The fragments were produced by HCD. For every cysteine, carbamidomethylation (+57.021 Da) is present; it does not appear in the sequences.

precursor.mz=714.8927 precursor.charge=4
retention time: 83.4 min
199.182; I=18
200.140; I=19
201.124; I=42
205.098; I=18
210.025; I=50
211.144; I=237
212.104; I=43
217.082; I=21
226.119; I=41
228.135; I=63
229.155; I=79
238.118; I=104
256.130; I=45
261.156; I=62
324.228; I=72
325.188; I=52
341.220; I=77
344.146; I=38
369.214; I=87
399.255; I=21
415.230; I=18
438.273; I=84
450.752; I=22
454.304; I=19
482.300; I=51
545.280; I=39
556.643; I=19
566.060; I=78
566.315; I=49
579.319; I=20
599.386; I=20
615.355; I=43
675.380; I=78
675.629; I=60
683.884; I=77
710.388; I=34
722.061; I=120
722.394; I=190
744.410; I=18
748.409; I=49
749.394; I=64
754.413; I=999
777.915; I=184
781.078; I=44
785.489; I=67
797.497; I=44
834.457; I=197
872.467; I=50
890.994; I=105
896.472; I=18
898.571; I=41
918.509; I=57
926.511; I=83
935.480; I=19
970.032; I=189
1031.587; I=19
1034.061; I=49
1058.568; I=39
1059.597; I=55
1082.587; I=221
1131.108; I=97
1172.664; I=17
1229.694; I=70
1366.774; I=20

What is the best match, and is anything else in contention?
GTPIINPPQSAILGMHGIFDRPVAIGGK
Est. probability: 99%

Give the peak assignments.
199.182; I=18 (?)
200.140; I=19 (?)
201.124; I=42 (?)
205.098; I=18 (?)
210.025; I=50 (?)
211.144; I=237 (internal PI)
212.104; I=43 (internal NP)
217.082; I=21 (?)
226.119; I=41 (internal PQ)
228.135; I=63 (a3)
229.155; I=79 (?)
238.118; I=104 (b3-H2O)
256.130; I=45 (b3)
261.156; I=62 (y3)
324.228; I=72 (internal PII)
325.188; I=52 (internal INP)
341.220; I=77 (a4)
344.146; I=38 (?)
369.214; I=87 (b4)
399.255; I=21 (y8++)
415.230; I=18 (?)
438.273; I=84 (internal PIIN)
450.752; I=22 (?)
454.304; I=19 (a5)
482.300; I=51 (b5)
545.280; I=39 (?)
556.643; I=19 (y16+++)
566.060; I=78 (?)
566.315; I=49 (?)
579.319; I=20 (b6-NH3)
599.386; I=20 (?)
615.355; I=43 (y12++)
675.380; I=78 (b7-H2O)
675.629; I=60 (?)
683.884; I=77 (y13++)
710.388; I=34 (parent-H2O++++)
722.061; I=120 (y21+++)
722.394; I=190 (y21+++ iso1)
744.410; I=18 (?)
748.409; I=49 (?)
749.394; I=64 (y14++)
754.413; I=999 (y22+++)
777.915; I=184 (y15++)
781.078; I=44 (?)
785.489; I=67 (?)
797.497; I=44 (y8)
834.457; I=197 (y16++)
872.467; I=50 (?)
890.994; I=105 (y17++)
896.472; I=18 (?)
898.571; I=41 (?)
918.509; I=57 (b9)
926.511; I=83 (y18++)
935.480; I=19 (?)
970.032; I=189 (y19++)
1031.587; I=19 (?)
1034.061; I=49 (y20++)
1058.568; I=39 (b11-H2O)
1059.597; I=55 (y10)
1082.587; I=221 (y21++)
1131.108; I=97 (y22++)
1172.664; I=17 (y11)
1229.694; I=70 (y12)
1366.774; I=20 (y13)